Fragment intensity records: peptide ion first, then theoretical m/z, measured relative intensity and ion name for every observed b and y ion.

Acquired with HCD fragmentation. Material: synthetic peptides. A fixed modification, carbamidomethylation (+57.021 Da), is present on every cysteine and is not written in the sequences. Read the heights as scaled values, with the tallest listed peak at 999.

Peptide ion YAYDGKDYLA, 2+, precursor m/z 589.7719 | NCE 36
203.139 150 y2
235.108 999 b2
366.202 20 y3
398.171 210 b3
513.198 70 b4
609.324 70 y5
666.346 190 y6
698.314 70 b6
781.373 190 y7
813.341 460 b7
944.436 160 y8
976.405 190 b8
1015.473 70 y9

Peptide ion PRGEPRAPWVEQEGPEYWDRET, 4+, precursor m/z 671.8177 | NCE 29
120.066 170 y1
254.161 60 b2
353.661 20 y5++
405.209 240 y3
435.193 50 y6++
440.225 190 b4
511.592 30 b13+++
520.236 410 y4
524.278 280 b9++
548.241 270 y8++
573.812 519 b10++
576.751 40 y9++
638.333 719 b11++
702.363 450 b12++
706.315 719 y5
766.884 430 b13++
795.395 999 b14++
855.735 40 b21+++
869.379 539 y6
908.442 410 b16++
989.974 60 b17++
998.421 170 y7
1095.474 190 y8
1152.496 80 y9
1281.538 30 y10

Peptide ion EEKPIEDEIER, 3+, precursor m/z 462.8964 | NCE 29
175.119 340 y1
209.126 60 y3++
304.162 659 y2
387.187 40 b3
417.246 909 y3
500.751 70 y8++
546.288 470 y4
564.798 120 y9++
597.324 20 b5
661.315 999 y5
790.358 220 y6
841.394 10 b7
970.436 10 b8
1000.495 70 y8

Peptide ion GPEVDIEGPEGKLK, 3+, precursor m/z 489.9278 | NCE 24
147.113 80 y1
155.081 280 b2
260.197 30 y2
284.124 230 b3
336.208 190 y6++
364.719 390 y7++
383.193 70 b4
429.240 100 y8++
445.313 80 y4
485.782 160 y9++
498.219 110 b5
543.295 410 y10++
574.356 60 y5
592.830 639 y11++
611.304 150 b6
657.351 999 y12++
671.409 140 y6
705.877 30 y13++
728.430 310 y7
740.346 50 b7
797.368 30 b8
857.473 120 y8
970.557 20 y9
1085.584 30 y10

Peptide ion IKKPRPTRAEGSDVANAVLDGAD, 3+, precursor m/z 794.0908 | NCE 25
134.045 70 y1
205.082 90 y2
242.186 20 b2
262.103 70 y3
377.130 100 y4
490.214 150 y5
589.283 20 y6
589.362 20 b10++
718.902 90 b13++
768.436 60 b14++
803.955 110 b15++
860.976 190 b16++
896.495 569 b17++
946.029 999 b18++
1002.571 430 b19++
1005.996 40 y20++
1060.085 270 b20++
1070.043 40 y21++
1088.595 210 b21++
1124.114 20 b22++

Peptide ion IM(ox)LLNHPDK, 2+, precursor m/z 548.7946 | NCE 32
147.113 101 y1
261.127 454 b2
262.140 81 y2
359.193 494 y3
374.211 192 b3
418.735 50 y7++
475.742 10 b8++
487.295 20 b4
492.253 363 y8++
496.251 121 y4
601.338 20 b5
610.294 222 y5
723.378 403 y6
738.397 81 b6
836.462 999 y7
950.476 20 b8
983.498 212 y8

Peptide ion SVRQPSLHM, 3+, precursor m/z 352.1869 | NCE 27
150.058 236 y1
172.108 54 b3++
187.108 193 b2
236.137 107 b4++
287.117 935 y2
292.647 408 y5++
343.209 569 b3
400.201 236 y3
434.727 999 y7++
453.251 97 b8++
471.267 580 b4
484.261 333 y8++
487.233 398 y4
584.286 419 y5
768.436 64 b7

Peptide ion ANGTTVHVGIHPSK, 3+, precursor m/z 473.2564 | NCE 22
147.113 10 y1
186.087 200 b2
243.109 20 b3
331.198 110 y3
369.219 20 y7++
437.748 110 y8++
468.257 150 y4
487.283 70 y9++
537.806 310 y10++
544.286 20 b11++
588.330 100 y11++
616.841 999 y12++
638.362 80 y6
673.862 250 y13++
737.430 40 y7
874.489 30 y8

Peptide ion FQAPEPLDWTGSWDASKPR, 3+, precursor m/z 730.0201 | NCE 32
175.119 50 y1
272.172 240 y2
276.134 749 b2
347.171 240 b3
400.267 60 y3
487.299 70 y4
502.251 60 y9++
552.775 70 y10++
558.336 250 y5
645.815 40 y11++
673.363 240 y6
703.328 130 y12++
759.870 50 y13++
808.397 999 y14++
859.442 120 y7
872.918 60 y15++
921.444 490 y16++
946.474 100 y8
956.963 290 y17++
1003.496 470 y9
1104.543 300 y10
1290.623 200 y11
1405.650 110 y12
1615.786 130 y14

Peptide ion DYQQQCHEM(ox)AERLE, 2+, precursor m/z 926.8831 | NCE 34
148.060 115 y1
261.145 90 y2
279.098 999 b2
407.156 960 b3
417.246 897 y3
515.735 166 y8++
535.215 551 b4
546.288 500 y4
595.750 192 y9++
617.325 999 y5
659.779 128 y10++
663.273 320 b5
723.809 166 y11++
764.361 500 y6
787.838 256 y12++
796.814 295 b12++
823.304 166 b6
853.357 128 b13++
869.370 371 y13++
893.403 371 y7
960.363 192 b7
1030.462 410 y8
1089.405 243 b8
1190.493 410 y9
1318.551 230 y10
1446.610 115 y11